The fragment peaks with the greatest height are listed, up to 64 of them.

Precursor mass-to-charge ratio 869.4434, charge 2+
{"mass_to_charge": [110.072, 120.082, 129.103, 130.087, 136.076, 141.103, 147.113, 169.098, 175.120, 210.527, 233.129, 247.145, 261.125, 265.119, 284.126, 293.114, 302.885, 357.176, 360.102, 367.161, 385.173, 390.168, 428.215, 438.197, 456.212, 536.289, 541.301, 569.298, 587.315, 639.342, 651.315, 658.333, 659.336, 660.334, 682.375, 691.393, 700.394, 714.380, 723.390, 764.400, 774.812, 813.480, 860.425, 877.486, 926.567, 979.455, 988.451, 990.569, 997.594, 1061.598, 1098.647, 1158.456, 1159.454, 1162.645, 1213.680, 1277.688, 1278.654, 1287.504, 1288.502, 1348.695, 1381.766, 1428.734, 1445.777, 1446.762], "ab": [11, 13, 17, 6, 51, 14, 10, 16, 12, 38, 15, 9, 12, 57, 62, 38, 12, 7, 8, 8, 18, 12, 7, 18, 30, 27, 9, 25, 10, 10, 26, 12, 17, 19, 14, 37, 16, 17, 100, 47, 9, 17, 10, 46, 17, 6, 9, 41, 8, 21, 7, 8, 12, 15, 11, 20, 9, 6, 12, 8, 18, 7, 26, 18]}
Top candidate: YEPADTALLLDNM[Oxidation]KK, probability 0.99
Formula: C76H124N18O26S
Mass error: +3.9 ppm
Matched intensity: 68%
Cleavages seen: 11 of 14
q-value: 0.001
Observed mass: 1736.872 Da
Peptide ends: one end was not made by the enzyme
Residues the ladder does not order: Y1-E2, N12-K14
Peak identities: 129.10 y1-H2O, 130.09 y1-NH3, 136.08 imm Y, 141.10 internal-PA-CO, 147.11 y1, 169.10 internal-PA, 265.12 a2, 284.13 internal-PAD, 293.11 b2, 385.17 internal-PADT, 390.17 b3, 456.21 internal-PADTA, 536.29 y4, 569.30 internal-PADTAL, 587.32 y5-CH4SO, 639.34 y11++, 651.32 y5, 691.39 y13-CH4SO++, 714.38 y13-H2O++, 723.39 y13++, 764.40 y6, 877.49 y7, 926.57 y8-CH4SO, 990.57 y8, 1061.60 y9, 1162.65 y10, 1213.68 y11-CH4SO, 1277.69 y11, 1381.77 y13-CH4SO, 1428.73 y13-NH3, 1445.78 y13

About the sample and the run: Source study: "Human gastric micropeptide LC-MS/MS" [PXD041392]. Organism: Homo sapiens. The proteins were cleaved with trypsin. MS/MS on Orbitrap Fusion Lumos, fragmentation by HCD.